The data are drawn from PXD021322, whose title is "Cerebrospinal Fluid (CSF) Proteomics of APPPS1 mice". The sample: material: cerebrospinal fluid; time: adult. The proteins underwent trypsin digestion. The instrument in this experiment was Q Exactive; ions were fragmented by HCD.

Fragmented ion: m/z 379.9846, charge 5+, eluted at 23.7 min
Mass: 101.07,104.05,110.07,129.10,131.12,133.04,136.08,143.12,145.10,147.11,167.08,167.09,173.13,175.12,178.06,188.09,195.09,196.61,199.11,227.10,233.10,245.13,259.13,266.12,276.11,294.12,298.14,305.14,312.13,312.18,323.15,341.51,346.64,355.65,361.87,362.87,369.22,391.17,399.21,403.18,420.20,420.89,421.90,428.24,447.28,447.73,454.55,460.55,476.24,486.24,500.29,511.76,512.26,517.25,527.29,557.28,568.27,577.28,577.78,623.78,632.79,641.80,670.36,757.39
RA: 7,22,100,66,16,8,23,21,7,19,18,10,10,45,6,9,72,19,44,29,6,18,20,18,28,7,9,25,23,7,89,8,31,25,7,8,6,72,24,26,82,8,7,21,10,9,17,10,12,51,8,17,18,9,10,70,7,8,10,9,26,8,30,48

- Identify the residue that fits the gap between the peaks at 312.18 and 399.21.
  The spacing comes out at 87.03. That corresponds to serine (S), residue mass 87.03.

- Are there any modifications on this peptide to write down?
  The answer is no.

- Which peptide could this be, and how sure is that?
  GHQPPPEMAGHSLASSHR
Probability: 0.99
Other possibilities: none close

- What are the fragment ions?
  101.07: Imm-Q, 104.05: Imm-M, 110.07: Imm-H, 167.09: a2+, 175.12: y1+, 195.09: b2+, 199.11: int(PE-CO), 227.10: int(PE), 259.13: b5++, 266.12: int(HQ), 305.14: b3-H2O+, 312.18: y2+, 323.15: b3+, 341.51: y10+++, 399.21: y3+, 403.18: b4-NH3+, 420.20: b4+, 447.73: y8++, 460.55: y13+++, 476.24: y9++, 486.24: y4+, 511.76: y10++, 512.26: y10++ 13C, 517.25: b5+, 557.28: y5+, 568.27: y11-H2O++, 577.28: y11++, 577.78: y11++ 13C, 632.79: y12-H2O++, 641.80: y12++, 670.36: y6+, 757.39: y7+

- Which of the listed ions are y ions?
  y1, y2, y3, y4, y5, y6, y7, y8, y9, y10, y11, y12 and y13.

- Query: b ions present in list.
  b2, b3, b4 and b5.

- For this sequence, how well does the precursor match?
  Since the calculated m/z is 379.9844, the error works out to +0.5 ppm.

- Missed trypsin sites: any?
  No, none.